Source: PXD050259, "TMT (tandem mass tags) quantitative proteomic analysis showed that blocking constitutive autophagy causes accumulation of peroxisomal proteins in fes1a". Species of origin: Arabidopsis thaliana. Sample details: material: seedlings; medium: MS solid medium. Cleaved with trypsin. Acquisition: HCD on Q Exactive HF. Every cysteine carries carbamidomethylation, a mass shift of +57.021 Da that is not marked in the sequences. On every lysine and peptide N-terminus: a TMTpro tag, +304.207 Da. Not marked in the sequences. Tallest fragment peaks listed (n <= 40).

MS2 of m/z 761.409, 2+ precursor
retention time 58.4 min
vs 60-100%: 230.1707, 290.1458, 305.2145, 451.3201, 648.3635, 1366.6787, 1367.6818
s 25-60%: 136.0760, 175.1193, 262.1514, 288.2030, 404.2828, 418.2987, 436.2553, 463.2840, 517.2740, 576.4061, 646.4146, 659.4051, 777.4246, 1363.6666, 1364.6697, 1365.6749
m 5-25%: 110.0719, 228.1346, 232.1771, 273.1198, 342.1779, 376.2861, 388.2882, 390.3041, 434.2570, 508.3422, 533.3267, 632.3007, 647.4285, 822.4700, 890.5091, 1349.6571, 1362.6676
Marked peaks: 290.1458: y2, 632.3007: y5, 436.2553: b1, 777.4246: b4, 890.5091: b5, 273.1198: y2-NH3, 305.2145: cleaved tag
Assignment: MINNLVQDRD
How sure: strong, 90%
Lower-ranked matches: none
Modified residues: only the fixed ones; Elemental formula: C57[13C]7H109N17[15N]2O21S; Monoisotopic mass: 1520.7942 Da; Share of listed intensity explained: 20%; Bond coverage: 4 of 9; Order not fixed by the main ion series: I2-N4, V6-D8, R9-D10